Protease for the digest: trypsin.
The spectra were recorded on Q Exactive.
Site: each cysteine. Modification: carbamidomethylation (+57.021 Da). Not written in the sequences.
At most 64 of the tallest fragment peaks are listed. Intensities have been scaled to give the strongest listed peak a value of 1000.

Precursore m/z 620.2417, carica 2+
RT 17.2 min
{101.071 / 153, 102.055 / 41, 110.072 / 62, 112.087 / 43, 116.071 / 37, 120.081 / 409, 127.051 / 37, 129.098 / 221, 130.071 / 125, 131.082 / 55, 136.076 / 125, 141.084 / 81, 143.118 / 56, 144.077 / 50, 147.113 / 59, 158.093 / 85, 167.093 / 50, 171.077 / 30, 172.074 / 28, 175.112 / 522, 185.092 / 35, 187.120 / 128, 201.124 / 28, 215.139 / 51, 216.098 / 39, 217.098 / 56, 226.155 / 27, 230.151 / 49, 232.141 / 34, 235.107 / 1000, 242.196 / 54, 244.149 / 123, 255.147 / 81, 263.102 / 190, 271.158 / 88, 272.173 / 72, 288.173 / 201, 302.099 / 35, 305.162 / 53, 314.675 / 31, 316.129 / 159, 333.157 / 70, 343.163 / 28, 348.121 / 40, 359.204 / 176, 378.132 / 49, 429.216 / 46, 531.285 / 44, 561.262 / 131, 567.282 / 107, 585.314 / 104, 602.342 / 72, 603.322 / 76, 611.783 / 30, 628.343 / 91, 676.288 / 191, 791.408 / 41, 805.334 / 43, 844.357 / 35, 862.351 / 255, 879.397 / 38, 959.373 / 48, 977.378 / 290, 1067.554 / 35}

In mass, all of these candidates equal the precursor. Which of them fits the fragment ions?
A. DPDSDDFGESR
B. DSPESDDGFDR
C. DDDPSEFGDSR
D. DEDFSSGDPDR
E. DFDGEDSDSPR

Answer E: DFDGEDSDSPR. Matches (b and y ions) = 0 for A, 0 for B, 0 for C, 0 for D and 9 for E.

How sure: 0.99
Fragment annotation:
235.107	a2
120.081	Imm-F
977.378	y9
862.351	y8
676.288	y6
263.102	b2
359.204	y3
561.262	y5
158.093	y1-NH3
255.147	y2-NH3
272.173	y2
378.132	b3
959.373	y9-H2O
112.087	Imm-R-NH3
805.334	y7
102.055	Imm-E
185.092	internal-SP
302.099	internal-DGE